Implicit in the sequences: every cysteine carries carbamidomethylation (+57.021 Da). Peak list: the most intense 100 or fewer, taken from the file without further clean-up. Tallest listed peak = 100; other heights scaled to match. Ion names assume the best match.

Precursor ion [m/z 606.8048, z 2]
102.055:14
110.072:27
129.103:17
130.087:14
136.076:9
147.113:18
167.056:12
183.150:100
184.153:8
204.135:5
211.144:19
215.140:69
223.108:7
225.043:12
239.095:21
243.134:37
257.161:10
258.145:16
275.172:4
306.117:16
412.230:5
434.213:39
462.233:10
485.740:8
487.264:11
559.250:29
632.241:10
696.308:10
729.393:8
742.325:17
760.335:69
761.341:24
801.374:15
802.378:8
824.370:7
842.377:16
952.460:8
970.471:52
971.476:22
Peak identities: 102.055 [immonium E], 110.072 [immonium H], 129.103 [y1-18], 130.087 [y1-17], 147.113 [y1], 183.150 [internal PI-28], 184.153 [internal PI-28 13C], 211.144 [internal PI], 215.140 [a2], 243.134 [b2], 257.161 [y2-18], 258.145 [y2-17], 275.172 [y2], 412.230 [y3], 485.740 [y8^2], 559.250 [internal PIPD(na)N], 696.308 [internal PIPD(na)NH], 742.325 [y6-18], 760.335 [y6], 761.341 [y6 13C], 801.374 [b7], 802.378 [b7 13C], 952.460 [y8-18], 970.471 [y8], 971.476 [y8 13C]
Potential peptides:
1) IEPIPDNHQK, carrying a sodium ion in place of a proton (+21.982 Da) at an undetermined site, very likely
From protein: Immunoglobulin gamma 1 heavy chain constant region (IGHC1, Q95M34) | Protein's organism: Equus caballus | Observed mass: 1211.595 Da

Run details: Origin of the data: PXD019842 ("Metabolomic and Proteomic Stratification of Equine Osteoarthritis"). The sample under study is from Equus caballus. Sample conditions: material: synovial fluid; extract: native (no depletion). Proteolysis: trypsin. What were the spectra measured on? Q Exactive.